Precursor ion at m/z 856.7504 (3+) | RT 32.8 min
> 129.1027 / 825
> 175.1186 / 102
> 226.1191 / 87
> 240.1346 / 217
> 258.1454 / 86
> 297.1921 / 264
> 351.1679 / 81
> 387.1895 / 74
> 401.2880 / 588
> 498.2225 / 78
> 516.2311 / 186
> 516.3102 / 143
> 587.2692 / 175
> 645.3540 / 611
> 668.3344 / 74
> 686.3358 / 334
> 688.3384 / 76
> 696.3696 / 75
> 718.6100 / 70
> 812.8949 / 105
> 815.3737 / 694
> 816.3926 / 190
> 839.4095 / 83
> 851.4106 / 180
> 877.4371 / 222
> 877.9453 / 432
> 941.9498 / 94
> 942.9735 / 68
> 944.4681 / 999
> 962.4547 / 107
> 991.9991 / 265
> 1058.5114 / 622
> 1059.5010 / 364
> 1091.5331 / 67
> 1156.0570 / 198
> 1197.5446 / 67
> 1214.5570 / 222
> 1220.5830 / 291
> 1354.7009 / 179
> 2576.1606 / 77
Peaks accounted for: y1 +R at 175.1186 | y3 +LL at 401.2880 | y4 +D at 516.3102 | y5 +E at 645.3540 | y8 +PSD at 944.4681 | y9 +N at 1058.5114 | y12 +PAK at 1354.7009 | y16 2+ at 877.4371 | y17 2+ +E at 941.9498 | y20 2+ +EAV at 1091.5331 | y21 2+ +E at 1156.0570 | y22 2+ +E at 1220.5830 | b2 +KE at 258.1454 | b3 +E at 387.1895 | b4 +E at 516.2311 | b5 +A at 587.2692 | b6 +V at 686.3358 | b7 +E at 815.3737 | b11 at 1214.5570 | b15 2+ at 812.8949 | b18 2+ +PSD at 962.4547 | b2-H2O at 240.1346 | b4-H2O at 498.2225 | b6-H2O at 668.3344 | b11-NH3 at 1197.5446 | PQ internal at 226.1191 | PAK internal at 297.1921 | y16 2+ M+1 at 877.9453
Proposed peptide: KEEEAVEPQSSPAKNPSDEDLLR
How sure: very high, 99%
Calculated mass: 2567.2351 Da; Precursor mass error: -2.2 ppm; Explained intensity: 76%; Backbone bonds with an ion: 14 of 22; Protein match: Gastric inhibitory polypeptide (GIP, P09681); Taxon: Homo sapiens; Neutral mass: 2567.229 Da; Order not shown by the fragments: P8-S11, P12-K14, P16-D18

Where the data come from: The sample was obtained from Homo sapiens. The peptides come from proteins digested with trypsin. Note that fragmentation was by HCD.